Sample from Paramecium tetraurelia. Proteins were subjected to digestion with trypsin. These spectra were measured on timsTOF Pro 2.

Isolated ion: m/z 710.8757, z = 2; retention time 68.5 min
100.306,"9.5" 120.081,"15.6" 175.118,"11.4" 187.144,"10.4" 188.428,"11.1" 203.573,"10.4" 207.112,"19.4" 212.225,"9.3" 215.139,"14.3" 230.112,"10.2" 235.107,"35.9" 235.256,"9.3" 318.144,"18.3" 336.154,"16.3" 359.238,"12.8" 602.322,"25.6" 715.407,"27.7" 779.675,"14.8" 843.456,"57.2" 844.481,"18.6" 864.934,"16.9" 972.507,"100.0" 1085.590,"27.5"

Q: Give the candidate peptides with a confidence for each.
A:
1. SFTLEQIQDIAR (0.99)

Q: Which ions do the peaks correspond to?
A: 972.507 y8, 235.107 b2, 715.407 y6, 1085.590 y9, 602.322 y5, 207.112 a2, 318.144 b3-H2O, 336.154 b3, 120.081 imm. F, 215.139 internal TL, 359.238 y3, 175.118 y1, 187.144 internal TL-CO

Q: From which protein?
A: Protein kinase domain-containing protein (GSPATT00036483001, A0CA86), residues 109 to 120.